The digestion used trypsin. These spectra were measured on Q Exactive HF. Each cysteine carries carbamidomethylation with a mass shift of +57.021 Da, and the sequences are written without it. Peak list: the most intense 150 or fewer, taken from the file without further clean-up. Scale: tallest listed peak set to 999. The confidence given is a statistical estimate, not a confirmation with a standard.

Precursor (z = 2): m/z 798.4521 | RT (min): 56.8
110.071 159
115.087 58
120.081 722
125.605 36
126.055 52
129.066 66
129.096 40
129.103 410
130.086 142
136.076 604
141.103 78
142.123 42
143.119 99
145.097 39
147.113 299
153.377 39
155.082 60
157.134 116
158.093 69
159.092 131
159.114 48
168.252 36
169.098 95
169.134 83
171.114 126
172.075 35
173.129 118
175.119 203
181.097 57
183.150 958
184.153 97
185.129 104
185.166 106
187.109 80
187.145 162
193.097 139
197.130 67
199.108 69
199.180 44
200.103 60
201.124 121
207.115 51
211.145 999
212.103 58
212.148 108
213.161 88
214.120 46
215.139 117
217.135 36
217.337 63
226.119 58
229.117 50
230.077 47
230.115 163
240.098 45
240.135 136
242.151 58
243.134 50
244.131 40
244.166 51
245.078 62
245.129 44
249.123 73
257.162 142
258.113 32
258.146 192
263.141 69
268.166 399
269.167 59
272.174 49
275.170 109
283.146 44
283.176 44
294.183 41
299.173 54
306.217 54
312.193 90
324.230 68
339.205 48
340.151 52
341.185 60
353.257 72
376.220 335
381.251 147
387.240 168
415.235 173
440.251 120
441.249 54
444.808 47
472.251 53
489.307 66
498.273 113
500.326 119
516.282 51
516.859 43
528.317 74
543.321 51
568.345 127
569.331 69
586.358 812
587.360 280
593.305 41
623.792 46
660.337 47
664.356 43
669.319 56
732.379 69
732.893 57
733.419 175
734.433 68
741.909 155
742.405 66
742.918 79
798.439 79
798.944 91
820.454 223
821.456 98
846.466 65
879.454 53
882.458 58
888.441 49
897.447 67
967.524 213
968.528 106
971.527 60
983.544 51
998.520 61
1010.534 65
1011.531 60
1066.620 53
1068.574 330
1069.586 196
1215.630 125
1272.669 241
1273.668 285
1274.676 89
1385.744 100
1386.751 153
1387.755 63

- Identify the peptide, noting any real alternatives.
  LPLGFTFSFPLTQK, probability 99%

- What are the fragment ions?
  120.081 immonium F, 129.103 y_1-H2O, 130.086 y_1-NH3, 143.119 internal LG-CO, 147.113 y_1, 171.114 internal LG, 183.150 a_2, 184.153 a_2 13C, 187.145 internal LT-CO, 197.130 internal LT-H2O, 211.145 b_2, 212.103 internal TQ-H2O, 212.148 b_2 13C, 215.139 internal LT, 217.135 internal FP-CO, 230.115 internal TQ, 245.129 internal FP, 249.123 internal FT, 257.162 y_2-H2O, 258.146 y_2-NH3, 268.166 internal PLG, 269.167 internal PLG 13C, 275.170 y_2, 294.183 internal PLT-H2O, 306.217 b_3-H2O, 312.193 internal PLT, 324.230 b_3, 353.257 a_4, 376.220 y_3, 381.251 b_4, 415.235 internal PLGF, 440.251 internal PLTQ, 489.307 y_4, 500.326 a_5, 516.282 internal PLGFT, 528.317 b_5, 568.345 y_5-H2O, 569.331 y_5-NH3, 586.358 y_5, 587.360 y_5 13C, 732.893 y_13-H2O²⁺, 733.419 y_6, 741.909 y_13²⁺, 742.405 y_13²⁺ 13C, 820.454 y_7, 821.456 y_7 13C, 967.524 y_8, 968.528 y_8 13C, 1010.534 b_9, 1011.531 b_9 13C, 1068.574 y_9, 1069.586 y_9 13C, 1215.630 y_10, 1272.669 y_11, 1273.668 y_11 13C, 1274.676 y_11 13C2, 1385.744 y_12, 1386.751 y_12 13C, 1387.755 y_12 13C2

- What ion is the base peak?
  Identity of m/z 211.145: b_2 - the first 2 residues (LP), charge 1+.

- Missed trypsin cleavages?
  No.

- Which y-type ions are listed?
  y1, y2, y3, y4, y5, y6, y7, y8, y9, y10, y11, y12 and y13.